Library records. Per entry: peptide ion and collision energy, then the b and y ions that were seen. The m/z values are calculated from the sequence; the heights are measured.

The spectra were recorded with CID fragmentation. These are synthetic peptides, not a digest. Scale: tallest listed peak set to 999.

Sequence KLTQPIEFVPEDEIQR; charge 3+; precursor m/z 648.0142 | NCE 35
(886.43, 999) = y7
(443.72, 829) = y7 2+
(528.81, 559) = b9 2+
(1056.61, 370) = b9
(957.54, 120) = b8
(471.29, 110) = b4
(479.27, 110) = b8 2+
(493.25, 50) = y8 2+
(884.46, 50) = b15 2+
(660.33, 40) = y5
(736.38, 30) = y12 2+
(789.37, 30) = y6
(810.47, 30) = b7
(820.43, 30) = b14 2+
(343.23, 20) = b3
(566.79, 20) = y9 2+
(577.33, 20) = b10 2+
(631.31, 20) = y10 2+
(416.26, 10) = y3
(545.30, 10) = y4
(763.89, 10) = b13 2+

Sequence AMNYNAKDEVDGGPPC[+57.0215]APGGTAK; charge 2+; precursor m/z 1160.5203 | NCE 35
(1069.51, 999) = y12
(1251.53, 619) = b11
(955.47, 460) = y10
(530.29, 280) = y6
(1184.54, 230) = y13
(1527.67, 210) = y16
(1059.48, 190) = y21 2+
(1365.57, 190) = b13
(1790.75, 160) = b17
(1012.49, 150) = y11
(908.39, 130) = b8
(1283.60, 130) = y14
(1136.50, 120) = b10
(1125.00, 110) = y22 2+
(1412.65, 110) = y15
(858.41, 90) = y9
(1002.46, 80) = y20 2+
(1655.77, 80) = y17
(601.33, 70) = y7
(1037.44, 70) = b9
(761.36, 50) = y8
(828.39, 50) = y17 2+
(1051.95, 50) = b21 2+
(1087.47, 50) = b22 2+
(665.27, 40) = b6
(920.93, 40) = y19 2+
(1308.55, 40) = b12
(860.36, 30) = b16 2+
(944.40, 30) = b18 2+
(972.91, 30) = b19 2+
(1726.81, 30) = y18
(376.22, 20) = y4
(480.19, 20) = b4
(594.23, 20) = b5
(863.91, 20) = y18 2+
(895.88, 20) = b17 2+
(1462.63, 20) = b14
(1719.71, 20) = b16
(764.34, 10) = y16 2+
(793.37, 10) = b7
(1001.43, 10) = b20 2+

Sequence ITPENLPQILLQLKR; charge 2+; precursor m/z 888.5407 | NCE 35
(781.47, 999) = y13 2+
(1108.72, 330) = y9
(832.00, 70) = y14 2+
(668.36, 60) = b6
(657.44, 30) = y5
(770.52, 30) = y6
(1221.80, 30) = y10
(544.36, 20) = y4
(555.28, 20) = b5
(1335.85, 20) = y11
(1561.94, 20) = y13

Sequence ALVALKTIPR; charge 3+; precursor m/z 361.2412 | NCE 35
(449.30, 999) = y8 2+
(454.30, 170) = b9 2+
(185.13, 150) = b2
(399.76, 140) = y7 2+
(272.17, 70) = y2
(505.84, 70) = y9 2+
(284.20, 50) = b3
(298.71, 40) = b6 2+
(355.23, 40) = b4
(486.30, 40) = y4
(307.70, 20) = y5 2+
(468.32, 20) = b5
(697.46, 10) = b7

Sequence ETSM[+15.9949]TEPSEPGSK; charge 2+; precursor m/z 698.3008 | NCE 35
(388.22, 999) = y4
(1008.38, 230) = b9
(931.44, 180) = y9
(830.39, 170) = y8
(583.26, 90) = y11 2+
(633.78, 70) = y12 2+
(701.35, 70) = y7
(517.26, 50) = y5
(465.16, 40) = b4
(604.29, 40) = y6
(291.17, 30) = y3
(1165.50, 30) = y11
(234.14, 20) = y2
(539.74, 20) = y10 2+
(566.21, 20) = b5
(1078.47, 20) = y10
(1249.49, 20) = b12
(466.22, 10) = y9 2+
(879.34, 10) = b8

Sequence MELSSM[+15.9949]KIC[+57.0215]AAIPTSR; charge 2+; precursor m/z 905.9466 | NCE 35
(460.25, 999) = y4
(875.44, 729) = y8
(1351.64, 729) = b12
(775.91, 370) = y14 2+
(988.52, 350) = y9
(936.45, 190) = b8
(1116.62, 190) = y10
(573.34, 180) = y5
(715.41, 140) = y7
(644.37, 130) = y6
(1238.56, 120) = b11
(461.21, 100) = b4
(719.36, 90) = y13 2+
(823.37, 90) = b7
(1263.65, 60) = y11
(1350.69, 60) = y12
(840.43, 50) = y15 2+
(1167.52, 50) = b10
(675.85, 40) = y12 2+
(1096.48, 40) = b9
(1636.77, 40) = b15
(695.27, 30) = b6
(818.89, 30) = b15 2+
(1437.72, 30) = y13
(374.17, 20) = b3
(632.33, 20) = y11 2+
(676.32, 20) = b12 2+
(724.85, 20) = b13 2+
(775.37, 20) = b14 2+
(1549.74, 20) = b14
(1550.80, 20) = y14
(363.20, 10) = y3
(548.24, 10) = b5
(619.78, 10) = b11 2+

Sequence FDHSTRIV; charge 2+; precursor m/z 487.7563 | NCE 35
(356.71, 999) = y6 2+
(575.35, 340) = y5
(429.22, 210) = b7 2+
(372.67, 140) = b6 2+
(414.22, 130) = y7 2+
(400.16, 110) = b3
(712.41, 70) = y6
(744.34, 30) = b6
(263.10, 20) = b2
(387.27, 20) = y3
(231.17, 10) = y2

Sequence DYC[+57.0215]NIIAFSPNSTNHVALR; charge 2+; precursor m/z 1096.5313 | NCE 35
(1195.62, 999) = y11
(1108.59, 689) = y10
(1413.72, 629) = y13
(1342.69, 490) = y12
(1039.02, 350) = y18 2+
(1526.81, 340) = y14
(666.26, 210) = b5
(997.44, 180) = b8
(850.38, 80) = b7
(1084.48, 80) = b9
(553.17, 70) = b4
(709.41, 70) = y6
(779.34, 70) = b6
(897.49, 70) = y8
(1833.82, 70) = b16
(957.49, 60) = y17 2+
(359.24, 50) = y3
(763.91, 50) = y14 2+
(439.13, 40) = b3
(458.31, 40) = y4
(595.37, 40) = y5
(707.37, 40) = y13 2+
(810.46, 40) = y7
(820.45, 40) = y15 2+
(877.47, 40) = y16 2+
(952.93, 40) = b17 2+
(1734.75, 40) = b15
(867.88, 30) = b15 2+
(1011.53, 30) = y9
(598.31, 20) = y11 2+
(1639.89, 20) = y15
(1904.86, 20) = b17
(506.27, 10) = y9 2+
(554.80, 10) = y10 2+
(1483.65, 10) = b13
(1753.93, 10) = y16

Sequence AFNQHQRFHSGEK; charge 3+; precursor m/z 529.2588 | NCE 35
(684.33, 999) = y11 2+
(720.33, 440) = b12 2+
(563.28, 230) = y9 2+
(494.75, 200) = y8 2+
(627.31, 150) = y10 2+
(757.87, 90) = y12 2+
(430.72, 80) = y7 2+
(583.78, 70) = b9 2+
(598.27, 60) = b5
(219.11, 50) = b2
(420.21, 40) = y4
(441.72, 40) = b7 2+
(655.81, 40) = b11 2+
(515.25, 30) = b8 2+
(557.27, 30) = y5
(704.34, 30) = y6
(333.16, 20) = b3
(461.21, 20) = b4
(726.33, 20) = b6

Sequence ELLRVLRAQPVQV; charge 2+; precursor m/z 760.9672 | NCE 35
(696.45, 999) = y12 2+
(702.43, 869) = b12 2+
(1009.62, 190) = y9
(638.40, 180) = b11 2+
(442.27, 140) = y4
(540.34, 120) = b9 2+
(910.55, 110) = y8
(724.47, 100) = b6
(512.32, 70) = b4
(583.36, 60) = y10 2+
(797.46, 60) = y7
(880.57, 60) = b7
(639.90, 50) = y11 2+
(440.79, 40) = b7 2+
(1079.67, 40) = b9
(246.14, 30) = y2
(570.32, 30) = y5
(588.86, 30) = b10 2+
(611.39, 30) = b5
(951.61, 30) = b8
(476.31, 20) = b8 2+
(641.36, 20) = y6
(243.13, 10) = b2
(356.22, 10) = b3
(1165.72, 10) = y10